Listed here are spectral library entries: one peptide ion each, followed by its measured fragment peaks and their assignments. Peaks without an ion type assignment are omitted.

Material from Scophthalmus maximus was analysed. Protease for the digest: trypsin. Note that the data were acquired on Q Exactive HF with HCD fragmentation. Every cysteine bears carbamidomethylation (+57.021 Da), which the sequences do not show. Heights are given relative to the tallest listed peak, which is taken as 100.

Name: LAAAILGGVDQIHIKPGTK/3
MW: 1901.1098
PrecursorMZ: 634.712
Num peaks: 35
129.102 6 y1-H2O
143.082 3 int AA
147.113 3 y1
157.133 29 a2
185.128 46 b2
199.181 6 int IL-CO
214.119 10 int AAA
227.175 5 int IL
256.165 49 b3
298.213 4 int AIL
299.208 16 a4
327.203 44 b4
357.178 5 int DQI
369.250 10 int AAIL
402.235 34 y4
412.293 12 a5
440.287 23 b5
511.309 4 y9 2+
530.330 16 y5
553.369 4 b6
568.826 7 y10 2+
643.414 8 y6
646.871 17 y12 2+
666.372 7 y13-H2O 2+
675.380 100 y13 2+
722.919 7 y14-H2O 2+
731.922 97 y14 2+
780.474 21 y7
788.465 37 y15 2+
823.982 20 y16 2+
859.503 27 y17 2+
895.021 7 y18 2+
1021.614 6 y9
1136.646 8 y10
1349.746 8 y13
Conf.: 99%

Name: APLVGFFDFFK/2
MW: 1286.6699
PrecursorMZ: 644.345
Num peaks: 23
120.081 39 immonium F
129.102 12 y1-H2O
130.086 9 y1-NH3
141.102 49 a2
147.114 15 y1
169.097 65 b2
183.149 35 int PL-CO
211.144 36 int PL
254.189 4 a3
264.169 4 b3-H2O
282.181 41 b3
294.184 8 y2
310.213 11 int PLV
353.257 13 a4
381.249 8 b4
441.249 18 y3
467.194 7 int GFFD
556.273 10 y4
703.351 12 y5
850.416 14 y6
907.435 100 y7
1006.503 82 y8
1119.587 41 y9
Conf.: 99%

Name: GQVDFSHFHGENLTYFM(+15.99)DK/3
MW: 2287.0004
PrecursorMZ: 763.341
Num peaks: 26
110.071 27 immonium H
120.081 12 immonium F
129.103 19 y1-H2O
130.086 9 y1-NH3
136.076 23 immonium Y
147.113 17 y1
169.060 39 b2-NH3
186.087 100 b2
262.141 10 y2
556.242 15 y4
678.287 6 b12 2+
678.791 8 b12 2+ iso1
719.312 9 y5
757.667 15 prec-NH3 3+
776.848 8 b14-NH3 2+
820.362 19 y6
871.393 16 y14 2+
944.934 12 y15 2+
970.443 15 y16-CH4SO 2+
1002.435 38 y16 2+
1019.969 21 y17-CH4SO 2+
1047.499 10 y8
1051.967 37 y17 2+
1169.555 8 y10-CH4SO
1233.552 15 y10
1370.622 8 y11
Conf.: 99%

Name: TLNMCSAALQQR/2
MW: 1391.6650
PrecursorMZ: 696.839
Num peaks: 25
133.043 9 immonium C(cam)
175.119 15 y1
187.144 78 a2
215.139 36 b2
218.096 17 int NM-CO
228.135 7 int LN
246.090 10 int NM
303.178 13 y2
329.182 39 b3
384.224 5 int AALQ
406.123 6 int NMC
431.236 23 y3
460.223 7 b4
467.235 5 y8 2+
544.321 23 y4
615.358 33 y5
686.395 30 y6
687.833 6 prec-H2O 2+
773.427 72 y7
831.354 3 b8-H2O
916.427 4 y8-NH3
933.458 100 y8
1064.497 45 y9
1161.516 10 y10-NH3
1178.542 55 y10
Conf.: 99%

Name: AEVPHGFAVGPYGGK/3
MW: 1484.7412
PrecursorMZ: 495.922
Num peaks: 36
110.071 34 immonium H
120.081 13 immonium F
127.086 11 int GP-CO
129.102 18 y1-H2O
136.076 15 immonium Y
147.113 14 y1
155.081 29 int GP
169.134 6 int VP-CO
173.092 100 a2
195.087 7 int HG
197.129 6 int VP
201.087 97 b2
204.135 12 y2
235.119 34 int PH
261.155 21 y3
289.650 14 y6 2+
300.157 5 b3
334.188 7 int VPH
391.208 9 int VPHG
424.220 19 y4
510.243 12 int PHGFA
521.271 34 y5
545.277 93 y11 2+
578.293 92 y6
593.803 73 y12 2+
609.314 17 int PHGFAV
643.338 32 y13 2+
677.363 28 y7
698.854 16 y14-H2O 2+
707.857 12 y14 2+
738.357 14 b7
781.401 6 a8
809.393 38 b8
895.471 17 y9
952.491 50 y10
1089.549 15 y11
Conf.: 99%